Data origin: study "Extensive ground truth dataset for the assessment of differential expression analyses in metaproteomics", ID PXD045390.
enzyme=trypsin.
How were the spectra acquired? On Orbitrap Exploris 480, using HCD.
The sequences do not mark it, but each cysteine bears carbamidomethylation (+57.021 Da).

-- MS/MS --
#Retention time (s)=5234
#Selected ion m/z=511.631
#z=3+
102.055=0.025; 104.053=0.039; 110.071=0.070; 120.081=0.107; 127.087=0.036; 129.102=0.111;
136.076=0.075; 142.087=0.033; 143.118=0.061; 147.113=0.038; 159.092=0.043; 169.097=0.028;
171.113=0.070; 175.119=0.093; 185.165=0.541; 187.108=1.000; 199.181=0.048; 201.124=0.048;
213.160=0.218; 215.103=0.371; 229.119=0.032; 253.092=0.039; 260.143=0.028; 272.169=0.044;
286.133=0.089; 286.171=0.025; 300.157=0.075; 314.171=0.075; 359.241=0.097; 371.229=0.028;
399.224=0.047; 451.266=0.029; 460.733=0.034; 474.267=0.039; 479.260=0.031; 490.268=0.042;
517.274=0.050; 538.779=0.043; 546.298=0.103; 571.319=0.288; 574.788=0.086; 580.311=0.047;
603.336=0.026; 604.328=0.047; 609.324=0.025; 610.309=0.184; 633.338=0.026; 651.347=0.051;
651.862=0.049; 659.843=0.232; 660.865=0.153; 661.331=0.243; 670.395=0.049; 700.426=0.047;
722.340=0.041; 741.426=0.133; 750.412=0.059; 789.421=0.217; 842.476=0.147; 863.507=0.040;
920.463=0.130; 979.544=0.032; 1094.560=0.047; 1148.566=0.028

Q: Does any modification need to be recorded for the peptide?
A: No, none.

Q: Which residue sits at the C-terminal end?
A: It is arginine (R).

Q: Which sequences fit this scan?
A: LVIIDHTAVPDALR
Reliability: very strong

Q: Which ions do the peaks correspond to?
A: y1 175.119, y3 359.241, y4 474.267, y5 571.319, y6 670.395, y7 741.426, y8 842.476, y9 979.544, y9 2+ 490.268, y10 1094.560, y11 2+ 604.328, y12 2+ 660.865, b2 213.160, b8 863.507, y10-H2O 2+ 538.779, y12-H2O 2+ 651.862, a2 185.165, DAL internal 300.157, IIDH internal 479.260, imm(H) 110.071

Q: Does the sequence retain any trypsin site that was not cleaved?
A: There are none.

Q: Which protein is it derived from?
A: N-acetyltransferase domain-containing protein (RL3756, Q1MCT4, Rhizobium johnstonii), residues 34 to 47 (shared; other genes: 7).

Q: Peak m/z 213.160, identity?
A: Peak at m/z 213.160, assigned b2: the first 2 residues (LV), charge 1+.